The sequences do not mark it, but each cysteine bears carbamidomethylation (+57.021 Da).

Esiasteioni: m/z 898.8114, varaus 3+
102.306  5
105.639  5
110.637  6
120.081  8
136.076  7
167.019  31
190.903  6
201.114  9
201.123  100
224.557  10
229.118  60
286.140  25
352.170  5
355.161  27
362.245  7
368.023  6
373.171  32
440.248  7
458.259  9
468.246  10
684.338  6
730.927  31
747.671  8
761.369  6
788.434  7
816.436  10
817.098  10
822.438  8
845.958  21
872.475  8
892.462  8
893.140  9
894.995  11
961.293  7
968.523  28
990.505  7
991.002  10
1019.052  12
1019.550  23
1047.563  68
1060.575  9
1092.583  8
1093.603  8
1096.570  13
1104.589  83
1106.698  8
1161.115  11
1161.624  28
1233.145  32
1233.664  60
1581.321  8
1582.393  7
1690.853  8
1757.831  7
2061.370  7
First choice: DLGSLNGTFVNDVRIPEQTYITLK picked at isotope +1 (high, 90%)
Modifications: none
Theoretical neutral mass: 2692.4072 Da
Explained intensity: 60%
Backbone bonds with an ion: 11 of 23
Protein match: Centrosomal protein of 170 kDa (CEP170, Q5SW79)
Residues: 59-82
Organism: Homo sapiens
Residues whose order the peaks leave open: D1-L2, V10-N11, V13-I15, P16-K24
Assigned peaks: imm(F) at 120.081; imm(Y) at 136.076; a2 at 201.123; b2 at 229.118; b3 at 286.140; b4-H2O at 355.161; b4 at 373.171; b5-H2O at 468.246; y12²⁺ at 730.927; y13²⁺ at 788.434; y22³⁺ at 822.438; y15²⁺ at 894.995; y16²⁺ at 968.523; y17²⁺ at 1019.052; y17²⁺ isotope at 1019.550; y18²⁺ at 1047.563; y9 at 1092.583; y19²⁺ at 1104.589; y22²⁺ at 1233.145

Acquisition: Species of origin: Homo sapiens. Recorded for this sample: material: cells; strain: 143B.TK- and its rho0 derivative (mixed); method: SILAC labelling, Q Exactive; silac mix: rho0 cells versus parental 143B.TK- cells. The sample was digested using trypsin. Fragmentation = HCD.